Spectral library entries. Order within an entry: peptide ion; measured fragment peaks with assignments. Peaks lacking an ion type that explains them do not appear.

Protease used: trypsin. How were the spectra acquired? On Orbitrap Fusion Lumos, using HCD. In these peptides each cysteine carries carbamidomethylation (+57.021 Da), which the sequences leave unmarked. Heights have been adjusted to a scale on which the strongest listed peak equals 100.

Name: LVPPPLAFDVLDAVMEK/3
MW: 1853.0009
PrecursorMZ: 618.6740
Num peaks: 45
120.081 35 immonium F
129.103 7 y1-H2O+
130.087 5 y1-NH3+
147.113 12 y1+
185.165 93 a2+
187.108 10 internal DV-CO
195.113 6 internal PP
201.124 4 internal LD-CO
213.160 35 b2+
215.103 4 internal DV
229.119 8 internal LD
258.146 8 y2-H2O+
261.091 4 internal ME
263.103 21 internal FD
276.156 15 y2+
286.141 8 internal DAV
300.156 4 internal LDA
334.141 7 internal AFD
379.235 4 internal PPLA
403.211 8 y7++
405.251 21 internal PPPL
407.197 30 y3+
407.265 3 b4+
417.181 3 internal DAVM
476.288 45 internal PPPLA
506.265 17 y4+
526.304 5 internal PPLAF
544.278 5 internal PLAFD
577.303 33 y5+
623.356 16 internal PPPLAF
641.330 6 internal PPLAFD
688.440 15 b7+
692.329 100 y6+
724.380 6 y13++
772.906 29 y14++
787.404 3 y7-H2O+
805.413 74 y7+
821.432 46 y15++
904.480 19 y8+
950.534 9 b9+
1019.508 19 y9+
1049.604 4 b10+
1166.576 7 y10+
1237.620 4 y11+
1447.748 6 y13+
Confidence: 0.99